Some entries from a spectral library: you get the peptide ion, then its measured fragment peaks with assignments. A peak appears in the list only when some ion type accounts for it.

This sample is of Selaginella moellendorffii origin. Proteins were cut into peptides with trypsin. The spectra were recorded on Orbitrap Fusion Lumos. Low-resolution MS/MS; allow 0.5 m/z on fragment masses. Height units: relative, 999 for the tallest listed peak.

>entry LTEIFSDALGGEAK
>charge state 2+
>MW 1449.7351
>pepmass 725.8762
mz RA label
344.31 149 b_3
404.42 122 y_4
461.37 406 y_5
574.46 160 y_6
604.62 185 b_5
645.48 172 y_7
717.19 660 parent-H2O++
760.43 276 y_8
847.58 630 y_9
848.65 273 y_9 isotope
877.58 111 b_8
990.74 218 b_9
994.70 999 y_10
995.65 397 y_10 isotope
1047.87 120 b_10
1107.77 321 y_11
1108.79 150 y_11 isotope
1236.83 198 y_12
1237.93 142 y_12 isotope
END
Confidence: 0.99

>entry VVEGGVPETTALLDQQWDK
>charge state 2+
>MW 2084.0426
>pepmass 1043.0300
mz RA label
442.30 43 b_5
541.47 94 b_6
773.24 123 y_13++
819.64 114 y_6
879.54 83 y_16++
932.58 77 y_7
933.72 42 y_7 isotope
941.64 32 a_10
944.26 99 y_17++
1116.86 46 y_9
1153.90 54 b_12
1217.74 47 y_10
1266.90 60 b_13
1527.05 56 y_13-H2O
1545.03 999 y_13
1546.05 417 y_13 isotope
END
Confidence: 0.99